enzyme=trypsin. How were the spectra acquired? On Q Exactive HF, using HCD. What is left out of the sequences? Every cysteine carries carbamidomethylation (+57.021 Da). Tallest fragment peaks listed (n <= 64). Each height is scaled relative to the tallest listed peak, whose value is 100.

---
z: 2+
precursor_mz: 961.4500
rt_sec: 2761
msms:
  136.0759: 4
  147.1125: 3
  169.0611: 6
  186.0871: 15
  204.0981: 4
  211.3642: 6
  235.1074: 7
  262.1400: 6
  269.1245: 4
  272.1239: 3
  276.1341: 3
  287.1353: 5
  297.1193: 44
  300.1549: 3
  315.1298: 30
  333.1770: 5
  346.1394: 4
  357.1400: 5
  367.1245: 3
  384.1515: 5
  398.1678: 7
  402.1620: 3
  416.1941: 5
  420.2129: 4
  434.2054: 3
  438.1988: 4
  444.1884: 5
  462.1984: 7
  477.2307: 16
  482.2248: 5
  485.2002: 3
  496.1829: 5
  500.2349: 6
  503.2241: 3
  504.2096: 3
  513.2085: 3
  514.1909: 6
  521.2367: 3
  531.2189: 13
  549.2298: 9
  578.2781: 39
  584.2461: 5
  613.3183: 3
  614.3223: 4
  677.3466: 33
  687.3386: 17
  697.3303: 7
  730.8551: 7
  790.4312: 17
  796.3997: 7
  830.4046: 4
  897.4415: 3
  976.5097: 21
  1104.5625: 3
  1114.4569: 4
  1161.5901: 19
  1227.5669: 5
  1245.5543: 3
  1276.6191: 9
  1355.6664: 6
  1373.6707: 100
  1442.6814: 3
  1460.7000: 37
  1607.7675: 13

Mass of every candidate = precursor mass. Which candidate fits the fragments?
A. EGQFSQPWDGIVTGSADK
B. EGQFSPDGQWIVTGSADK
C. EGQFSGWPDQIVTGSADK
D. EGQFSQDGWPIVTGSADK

Select B (EGQFSPDGQWIVTGSADK). Count of matched b and y ions: 17 for A, 21 for B, 17 for C and 17 for D.

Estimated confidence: 0.99
Fragment assignments:
  147.1125 y1
  262.1400 y2
  333.1770 y3
  420.2129 y4
  477.2307 y5
  578.2781 y6
  677.3466 y7
  790.4312 y8
  976.5097 y9
  1104.5625 y10
  1161.5901 y11
  1276.6191 y12
  1373.6707 y13
  687.3386 y13(2+)
  1460.7000 y14
  730.8551 y14(2+)
  1607.7675 y15
  315.1298 b3
  462.1984 b4
  549.2298 b5
  1245.5543 b11
  1355.6664 y13-H2O
  1442.6814 y14-H2O
  169.0611 b2-H2O
  297.1193 b3-H2O
  444.1884 b4-H2O
  531.2189 b5-H2O
  1114.4569 b10-H2O
  287.1353 a3
  434.2054 a4
  521.2367 a5
  186.0871 int(GQ)
  235.1074 int(FS)
  276.1341 int(QF)
  357.1400 int(SPDG)
  398.1678 int(PDGQ)
  584.2461 int(PDGQW)
  697.3303 int(PDGQWI)